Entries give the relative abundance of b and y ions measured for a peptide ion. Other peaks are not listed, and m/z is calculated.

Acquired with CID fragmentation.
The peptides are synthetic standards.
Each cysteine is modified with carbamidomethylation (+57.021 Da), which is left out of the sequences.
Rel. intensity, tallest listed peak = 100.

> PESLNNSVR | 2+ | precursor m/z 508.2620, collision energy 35
Masse 175.119 Int. 5 (y_1)
Masse 227.103 Int. 32 (b_2)
Masse 274.187 Int. 2 (y_2)
Masse 295.156 Int. 1 (y_5^2)
Masse 314.135 Int. 14 (b_3)
Masse 351.698 Int. 1 (y_6^2)
Masse 361.219 Int. 9 (y_3)
Masse 395.214 Int. 1 (y_7^2)
Masse 427.219 Int. 6 (b_4)
Masse 459.736 Int. 3 (y_8^2)
Masse 475.262 Int. 19 (y_4)
Masse 541.262 Int. 2 (b_5)
Masse 589.305 Int. 27 (y_5)
Masse 655.305 Int. 2 (b_6)
Masse 702.389 Int. 15 (y_6)
Masse 742.337 Int. 1 (b_7)
Masse 789.421 Int. 100 (y_7)
Masse 841.405 Int. 1 (b_8)
Masse 918.464 Int. 15 (y_8)

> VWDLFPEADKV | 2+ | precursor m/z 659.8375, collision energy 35
Masse 246.181 Int. 13 (y_2)
Masse 281.148 Int. 3 (y_5^2)
Masse 286.155 Int. 43 (b_2)
Masse 361.208 Int. 8 (y_3)
Masse 401.182 Int. 64 (b_3)
Masse 403.208 Int. 1 (y_7^2)
Masse 432.245 Int. 21 (y_4)
Masse 459.750 Int. 1 (y_8^2)
Masse 514.266 Int. 43 (b_4)
Masse 517.264 Int. 6 (y_9^2)
Masse 561.288 Int. 12 (y_5)
Masse 601.298 Int. 34 (b_10^2)
Masse 610.303 Int. 18 (y_10^2)
Masse 758.387 Int. 4 (b_6)
Masse 805.409 Int. 83 (y_7)
Masse 887.430 Int. 6 (b_7)
Masse 918.493 Int. 30 (y_8)
Masse 958.467 Int. 9 (b_8)
Masse 1033.520 Int. 100 (y_9)
Masse 1073.494 Int. 22 (b_9)
Masse 1201.589 Int. 5 (b_10)
Masse 1219.599 Int. 3 (y_10)

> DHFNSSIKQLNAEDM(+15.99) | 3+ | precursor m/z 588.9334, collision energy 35
Masse 166.053 Int. 2 (y_1)
Masse 253.093 Int. 4 (b_2)
Masse 281.080 Int. 21 (y_2)
Masse 301.122 Int. 1 (b_5^2)
Masse 344.638 Int. 1 (b_6^2)
Masse 400.162 Int. 2 (b_3)
Masse 401.180 Int. 1 (b_7^2)
Masse 410.123 Int. 9 (y_3)
Masse 465.227 Int. 12 (b_8^2)
Masse 481.160 Int. 18 (y_4)
Masse 514.204 Int. 48 (b_4)
Masse 529.257 Int. 8 (b_9^2)
Masse 539.266 Int. 4 (y_9^2)
Masse 582.782 Int. 1 (y_10^2)
Masse 595.203 Int. 8 (y_5)
Masse 601.237 Int. 2 (b_5)
Masse 626.298 Int. 2 (y_11^2)
Masse 642.820 Int. 51 (b_11^2)
Masse 678.339 Int. 28 (b_12^2)
Masse 683.319 Int. 2 (y_12^2)
Masse 688.269 Int. 3 (b_6)
Masse 708.287 Int. 4 (y_6)
Masse 742.860 Int. 100 (b_13^2)
Masse 756.854 Int. 2 (y_13^2)
Masse 800.374 Int. 92 (b_14^2)
Masse 801.353 Int. 30 (b_7)
Masse 825.383 Int. 1 (y_14^2)
Masse 836.345 Int. 5 (y_7)
Masse 929.448 Int. 7 (b_8)
Masse 964.440 Int. 3 (y_8)
Masse 1057.506 Int. 1 (b_9)
Masse 1077.525 Int. 1 (y_9)
Masse 1164.557 Int. 1 (y_10)
Masse 1170.590 Int. 1 (b_10)

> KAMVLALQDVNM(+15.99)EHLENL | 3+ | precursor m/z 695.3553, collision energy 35
Masse 200.139 Int. 1 (b_2)
Masse 246.145 Int. 7 (y_2)
Masse 272.170 Int. 1 (b_5^2)
Masse 313.169 Int. 1 (y_5^2)
Masse 331.180 Int. 1 (b_3)
Masse 364.230 Int. 1 (b_7^2)
Masse 375.187 Int. 1 (y_3)
Masse 428.260 Int. 3 (b_8^2)
Masse 430.248 Int. 3 (b_4)
Masse 451.208 Int. 1 (y_7^2)
Masse 485.773 Int. 4 (b_9^2)
Masse 488.271 Int. 2 (y_4)
Masse 508.229 Int. 4 (y_8^2)
Masse 535.307 Int. 7 (b_10^2)
Masse 543.332 Int. 5 (b_5)
Masse 557.763 Int. 3 (y_9^2)
Masse 592.329 Int. 2 (b_11^2)
Masse 614.369 Int. 9 (b_6)
Masse 615.277 Int. 5 (y_10^2)
Masse 625.330 Int. 3 (y_5)
Masse 665.846 Int. 8 (b_12^2)
Masse 679.306 Int. 7 (y_11^2)
Masse 727.453 Int. 6 (b_7)
Masse 730.368 Int. 4 (b_13^2)
Masse 735.848 Int. 4 (y_12^2)
Masse 754.373 Int. 3 (y_6)
Masse 771.367 Int. 3 (y_13^2)
Masse 798.897 Int. 8 (b_14^2)
Masse 827.909 Int. 2 (y_14^2)
Masse 855.439 Int. 11 (b_15^2)
Masse 855.512 Int. 11 (b_8)
Masse 877.443 Int. 2 (y_15^2)
Masse 901.408 Int. 2 (y_7)
Masse 919.961 Int. 100 (b_16^2)
Masse 942.963 Int. 2 (y_16^2)
Masse 970.539 Int. 7 (b_9)
Masse 976.982 Int. 93 (b_17^2)
Masse 978.482 Int. 90 (y_17^2)
Masse 1015.451 Int. 9 (y_8)
Masse 1069.607 Int. 3 (b_10)
Masse 1114.520 Int. 1 (y_9)
Masse 1183.650 Int. 1 (b_11)
Masse 1229.547 Int. 2 (y_10)
Masse 1330.686 Int. 1 (b_12)
Masse 1357.605 Int. 1 (y_11)
Masse 1459.728 Int. 1 (b_13)
Masse 1470.689 Int. 1 (y_12)